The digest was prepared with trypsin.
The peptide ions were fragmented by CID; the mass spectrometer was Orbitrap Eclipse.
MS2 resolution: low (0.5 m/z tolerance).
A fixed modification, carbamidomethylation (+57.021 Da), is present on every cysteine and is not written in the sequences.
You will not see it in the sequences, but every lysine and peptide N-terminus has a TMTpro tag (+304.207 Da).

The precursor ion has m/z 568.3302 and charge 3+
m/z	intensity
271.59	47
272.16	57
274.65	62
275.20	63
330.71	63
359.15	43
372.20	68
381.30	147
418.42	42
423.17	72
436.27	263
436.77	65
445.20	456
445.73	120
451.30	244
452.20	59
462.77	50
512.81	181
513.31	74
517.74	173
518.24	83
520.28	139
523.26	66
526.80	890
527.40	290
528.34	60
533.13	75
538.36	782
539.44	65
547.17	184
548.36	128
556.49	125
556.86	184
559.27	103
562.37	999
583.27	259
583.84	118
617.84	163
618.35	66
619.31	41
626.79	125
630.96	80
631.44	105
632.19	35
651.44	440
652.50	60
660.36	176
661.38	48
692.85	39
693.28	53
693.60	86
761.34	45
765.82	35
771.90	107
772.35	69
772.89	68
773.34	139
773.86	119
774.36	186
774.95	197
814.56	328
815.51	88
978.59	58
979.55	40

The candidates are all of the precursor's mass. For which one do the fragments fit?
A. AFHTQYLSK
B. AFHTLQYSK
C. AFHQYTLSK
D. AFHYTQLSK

Best fit: A

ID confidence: 0.99
Fragment ions: b3++ (330.71); b4++ (381.30); b5-H2O++ (436.27); b5++ (445.20); y1+ (451.30); y1+ isotope (452.20); b6-H2O++ (517.74); y2-H2O+ (520.28); b2+ (523.26); b6++ (526.80); y2+ (538.36); y2+ isotope (539.44); parent-H2O+++ (562.37); b7++ (583.27); b8-H2O++ (617.84); b8++ (626.79); y3+ (651.44); y3+ isotope (652.50); b3+ (660.36); b3+ isotope (661.38); b4+ (761.34); y4+ (814.56); y4+ isotope (815.51)